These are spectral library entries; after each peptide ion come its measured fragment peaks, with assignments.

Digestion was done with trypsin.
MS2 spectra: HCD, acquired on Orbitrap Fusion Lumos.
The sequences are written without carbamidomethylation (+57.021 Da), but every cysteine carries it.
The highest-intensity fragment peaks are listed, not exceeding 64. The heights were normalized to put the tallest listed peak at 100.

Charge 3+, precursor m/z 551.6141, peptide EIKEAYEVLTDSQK
(578.274, 100) y5
(691.358, 80) y6
(217.081, 53) internal TD
(857.434, 46)
(136.075, 34) Imm-Y
(617.322, 32)
(245.075, 29)
(845.397, 28) b7-H2O
(790.426, 26) y7
(863.408, 25) b7
(362.201, 25) y3
(477.228, 24) y4
(204.133, 22)
(627.346, 22)
(553.296, 22) b5-H2O
(756.389, 21)
(716.359, 21) b6-H2O
(621.285, 19)
(242.148, 18)
(215.137, 18) a2
(673.347, 17) y6-H2O
(147.112, 16) y1
(944.464, 14) b8-H2O
(734.367, 13) b6
(181.060, 13)
(317.218, 13)
(149.698, 13)
(258.143, 12) y2-NH3
(787.426, 12)
(482.259, 12) b4-H2O
(492.243, 12) internal KEAY
(516.313, 12)
(480.279, 11)
(407.226, 11)
(500.277, 10)
(199.070, 10) internal TD-H2O
(962.482, 10) b8
(231.096, 10)
(378.164, 9)
(201.122, 9)
(624.193, 8)
(240.133, 8)
(175.118, 8)
(216.096, 8) internal SQ
(288.136, 8)
(274.185, 8)
(510.177, 7)
(149.707, 7)
(919.467, 7) y8
(249.159, 7)
(197.127, 7)
(571.305, 7) b5
(608.979, 7)
(235.107, 7) internal AY
(636.299, 7)
(149.678, 6)
(600.296, 6)
(876.447, 6)
(645.323, 6)
(227.101, 6)
(197.091, 6)
(186.123, 6)
(294.041, 6)
(328.956, 6)
Confidence in the match: 99%

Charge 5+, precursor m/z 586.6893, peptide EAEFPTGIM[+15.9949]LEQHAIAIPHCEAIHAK
(1062.509, 100) y9
(531.758, 98) y9 2+
(416.220, 82)
(831.433, 66)
(828.398, 53) y7
(695.680, 52) y18 3+
(606.324, 43)
(312.117, 40) b3-H2O
(614.062, 39)
(748.455, 37)
(218.148, 33) y2
(614.313, 33)
(929.529, 33)
(1023.523, 32)
(646.669, 31) y17 3+
(766.466, 30)
(674.681, 29)
(878.497, 29)
(786.399, 25) y21 3+ M+1
(784.406, 24) y14 2+
(183.075, 24) b2-H2O
(668.365, 24) y6
(732.314, 23) b7
(752.715, 22) y20 3+ M+1
(965.456, 21) y8
(767.440, 21)
(355.206, 21) y3
(674.346, 21)
(708.308, 20) internal PHCEAI
(231.111, 20)
(715.878, 18) y13 2+
(910.440, 18)
(500.280, 18)
(789.392, 18)
(560.288, 18)
(407.707, 16)
(483.231, 16) y8 2+
(330.127, 15) b3
(786.063, 15) y21 3+
(880.503, 15)
(171.111, 15) internal GI
(459.184, 15) b4-H2O
(752.381, 14) y20 3+
(734.380, 14)
(249.121, 14) internal EF-CO
(235.117, 14) internal PH
(603.304, 14)
(199.106, 13) internal PT
(877.496, 13)
(840.417, 13)
(912.954, 13) y16 2+
(876.488, 13)
(542.326, 13)
(731.049, 13)
(233.130, 13)
(763.406, 12)
(237.121, 12)
(911.519, 12)
(588.301, 12) y10 2+
(969.500, 12) y17 2+
(717.357, 12)
(341.215, 12)
(277.116, 12) internal EF
(477.196, 12) b4
Confidence in the match: 99%

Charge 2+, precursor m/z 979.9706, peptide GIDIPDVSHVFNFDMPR
(1560.720, 100) y13
(286.138, 67) b3
(780.863, 46) y13 2+
(1249.573, 36) y10
(926.415, 36) y7
(403.211, 31) y3
(1025.482, 24) y8
(1162.541, 21) y9
(341.217, 15)
(1348.642, 14) y11
(1463.669, 11) y12
(201.122, 11)
(213.086, 10) internal PD
(171.112, 10) b2
(779.347, 9) y6
(249.159, 9)
(635.312, 9) internal PDVSHV
(371.227, 8) a4
(1158.518, 8)
(536.244, 8) internal PDVSH
(272.170, 7) y2
(518.235, 7) y4
(837.906, 7) y14 2+ M+1
(244.164, 7)
(764.366, 7)
(1543.700, 7) y13-NH3
(312.154, 6) internal PDV
(277.153, 5)
(837.405, 5) y14 2+
(183.148, 5) internal IP-CO
(1033.528, 5) b10
(597.286, 5)
(399.186, 5) internal PDVS
(665.305, 4) y5
(255.144, 4) y2-NH3
(508.250, 4) internal VFNF
(175.118, 4) y1
(674.824, 4) y11 2+
(772.356, 4) y13-NH3 2+
(324.165, 4) internal VSH
(581.775, 4) y9 2+
(1083.514, 4)
(1012.480, 4)
(399.222, 4) b4
(625.292, 4) y10 2+
(383.191, 3)
(911.433, 3)
(1289.557, 3)
(1556.733, 3) b14
(732.337, 3) y12 2+
(211.143, 3) internal IP
(934.458, 3) b9
(1789.828, 3)
(478.275, 3)
(1232.550, 3) y10-NH3
(607.319, 3)
(237.122, 3)
(284.159, 2)
(225.097, 2) internal SH
(782.383, 2)
(894.920, 2) y15 2+
(237.134, 2) internal HV
(424.155, 2)
(339.201, 2)
Confidence in the match: 99%